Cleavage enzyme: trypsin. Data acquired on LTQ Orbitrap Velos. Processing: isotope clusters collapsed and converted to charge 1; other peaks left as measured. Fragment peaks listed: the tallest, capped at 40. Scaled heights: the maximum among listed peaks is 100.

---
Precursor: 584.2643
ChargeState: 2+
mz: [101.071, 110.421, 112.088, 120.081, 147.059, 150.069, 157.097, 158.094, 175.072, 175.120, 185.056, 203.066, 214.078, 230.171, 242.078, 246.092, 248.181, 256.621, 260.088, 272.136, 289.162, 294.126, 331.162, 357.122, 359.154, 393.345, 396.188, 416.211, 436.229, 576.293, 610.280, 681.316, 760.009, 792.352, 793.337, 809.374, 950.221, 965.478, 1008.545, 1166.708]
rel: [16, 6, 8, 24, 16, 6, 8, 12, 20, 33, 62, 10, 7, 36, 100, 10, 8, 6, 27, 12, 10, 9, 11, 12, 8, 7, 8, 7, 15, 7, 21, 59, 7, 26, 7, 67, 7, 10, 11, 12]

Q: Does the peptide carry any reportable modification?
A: Yes. Modification(s): propionamide on C7.

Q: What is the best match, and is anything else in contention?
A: {"DSGVQAC(+71.04)FNR": "99%"}

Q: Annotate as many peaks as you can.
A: [(101.071, "immonium Q"), (112.088, "immonium R-NH3"), (120.081, "immonium F"), (157.097, "int(GV)"), (158.094, "y1-NH3"), (175.072, "a2"), (175.120, "y1"), (185.056, "b2-H2O"), (203.066, "b2"), (242.078, "b3-H2O"), (246.092, "int(AC(+71.04))"), (260.088, "b3"), (272.136, "y2-NH3"), (289.162, "y2"), (331.162, "a4"), (359.154, "b4"), (436.229, "y3"), (610.280, "y4"), (681.316, "y5"), (792.352, "y6-NH3"), (809.374, "y6"), (965.478, "y8")]